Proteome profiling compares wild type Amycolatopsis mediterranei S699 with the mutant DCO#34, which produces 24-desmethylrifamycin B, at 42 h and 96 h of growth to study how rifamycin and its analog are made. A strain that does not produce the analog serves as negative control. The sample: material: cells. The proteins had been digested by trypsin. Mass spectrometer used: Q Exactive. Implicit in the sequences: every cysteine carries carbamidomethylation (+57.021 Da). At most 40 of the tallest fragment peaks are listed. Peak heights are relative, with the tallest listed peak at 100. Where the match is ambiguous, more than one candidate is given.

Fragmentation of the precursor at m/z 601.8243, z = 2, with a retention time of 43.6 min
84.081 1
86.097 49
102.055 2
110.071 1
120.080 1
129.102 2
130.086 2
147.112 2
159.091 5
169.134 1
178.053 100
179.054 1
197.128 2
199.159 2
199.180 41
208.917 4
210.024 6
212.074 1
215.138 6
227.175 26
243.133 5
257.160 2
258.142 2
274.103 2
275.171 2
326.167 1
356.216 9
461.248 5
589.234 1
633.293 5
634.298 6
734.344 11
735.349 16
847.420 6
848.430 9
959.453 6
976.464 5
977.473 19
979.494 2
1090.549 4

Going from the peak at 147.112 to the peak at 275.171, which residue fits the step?
The spacing of 128.059 matches glutamine (Q), whose residue mass is 128.059.

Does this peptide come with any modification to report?
No, none to report.

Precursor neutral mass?
1201.634 Da. Working: subtract the proton mass 1.00728 from the m/z, then multiply by 2.

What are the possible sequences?
LLEITGDWQK [0.99]

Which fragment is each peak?
- 84.08: immonium K-NH3
- 86.10: immonium L/I
- 102.06: immonium E
- 129.10: y1-H2O
- 130.09: y1-NH3
- 147.11: y1
- 159.09: immonium W
- 197.13: IT-H2O internal
- 199.18: a2
- 215.14: IT internal
- 227.18: b2
- 243.13: LE internal
- 257.16: y2-H2O
- 258.14: y2-NH3
- 274.10: TGD internal
- 275.17: y2
- 356.22: b3
- 461.25: y3
- 633.29: y5
- 734.34: y6
- 847.42: y7
- 959.45: y8-NH3
- 976.46: y8

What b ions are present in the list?
b2 and b3.

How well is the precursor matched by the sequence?
Calc. m/z 601.8244, error -0.2 ppm.